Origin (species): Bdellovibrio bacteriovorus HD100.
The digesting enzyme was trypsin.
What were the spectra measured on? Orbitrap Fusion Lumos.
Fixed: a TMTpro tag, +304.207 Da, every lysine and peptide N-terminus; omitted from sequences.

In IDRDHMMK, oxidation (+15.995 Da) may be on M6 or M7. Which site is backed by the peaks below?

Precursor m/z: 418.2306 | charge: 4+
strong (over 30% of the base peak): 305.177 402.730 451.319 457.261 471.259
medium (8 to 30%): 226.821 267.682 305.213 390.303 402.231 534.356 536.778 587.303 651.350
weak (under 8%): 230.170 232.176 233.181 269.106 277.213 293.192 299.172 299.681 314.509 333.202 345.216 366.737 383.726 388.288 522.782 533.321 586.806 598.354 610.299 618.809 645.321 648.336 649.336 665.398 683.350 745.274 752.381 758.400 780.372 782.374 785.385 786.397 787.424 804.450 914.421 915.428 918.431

y2^2 at 299.681, b6^2 at 536.778 and y2 at 598.354: consistent with M7, not with M6. The position is M7, as in IDRDHMM[Oxidation]K.

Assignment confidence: 99%
Fragment matches: y2-64^2 (267.68) | HM internal (269.11) | y2^2 (299.68) | intact tag (305.21) | b5^3 (314.51) | b3^2 (345.22) | a1 (390.30) | p-64^4 (402.23) | b4^2 (402.73) | y1 (451.32) | b5^2 (471.26) | b2 (533.32) | y2-64 (534.36) | b6^2 (536.78) | y2 (598.35) | b7^2 (610.30) | y3-64 (665.40) | b4-17 (787.42) | b4 (804.45)